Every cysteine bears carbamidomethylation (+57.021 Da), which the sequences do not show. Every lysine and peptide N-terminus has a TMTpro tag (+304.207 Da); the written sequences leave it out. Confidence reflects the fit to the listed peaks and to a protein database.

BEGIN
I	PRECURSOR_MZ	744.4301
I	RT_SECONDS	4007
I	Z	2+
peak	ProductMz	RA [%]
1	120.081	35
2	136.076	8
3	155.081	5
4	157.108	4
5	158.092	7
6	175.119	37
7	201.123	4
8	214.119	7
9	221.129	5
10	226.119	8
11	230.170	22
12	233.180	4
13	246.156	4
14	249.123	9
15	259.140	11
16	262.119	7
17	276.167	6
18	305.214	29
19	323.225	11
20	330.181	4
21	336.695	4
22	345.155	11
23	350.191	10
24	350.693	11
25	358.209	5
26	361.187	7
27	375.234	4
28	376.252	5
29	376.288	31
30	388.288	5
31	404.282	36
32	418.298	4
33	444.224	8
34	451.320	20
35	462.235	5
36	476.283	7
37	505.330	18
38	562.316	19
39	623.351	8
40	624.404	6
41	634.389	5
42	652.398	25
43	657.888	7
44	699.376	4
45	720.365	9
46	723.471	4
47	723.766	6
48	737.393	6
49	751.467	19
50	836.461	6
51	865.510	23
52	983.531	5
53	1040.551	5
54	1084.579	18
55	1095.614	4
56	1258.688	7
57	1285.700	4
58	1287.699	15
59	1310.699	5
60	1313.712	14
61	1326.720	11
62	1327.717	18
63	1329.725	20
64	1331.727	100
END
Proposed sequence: VTFVNFTVTR, high, 99%
Molecular formula: C63[13C]7H111N15[15N]2O18; Precursor mass error: -0.8 ppm; Matched intensity: 52%; Residues whose order the peaks leave open: none
Fragment matches:
120.081 → imm. F
157.108 → y1-H2O
158.092 → y1-NH3
175.119 → y1
201.123 → internal TV
214.119 → internal VN
221.129 → internal TF-CO
249.123 → internal TF
259.140 → y2-NH3
262.119 → internal NF
276.167 → y2
305.214 → whole tag
358.209 → y3-NH3
361.187 → internal FVN
375.234 → y3
376.288 → a1
404.282 → b1
462.235 → internal TFVN
476.283 → y4
505.330 → b2
623.351 → y5
624.404 → a3
634.389 → b3-H2O
652.398 → b3
720.365 → y6-NH3
723.471 → a4
737.393 → y6
751.467 → b4
836.461 → y7
865.510 → b5
983.531 → y8
1084.579 → y9
1095.614 → b7-H2O

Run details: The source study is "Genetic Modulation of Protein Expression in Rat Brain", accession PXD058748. The analysed material came from Rattus norvegicus. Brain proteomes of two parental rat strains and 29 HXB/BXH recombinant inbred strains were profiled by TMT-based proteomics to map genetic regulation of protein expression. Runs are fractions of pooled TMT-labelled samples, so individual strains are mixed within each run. Sample details: material: whole brain. The digest was prepared with trypsin. Instrument: Orbitrap Fusion, HCD.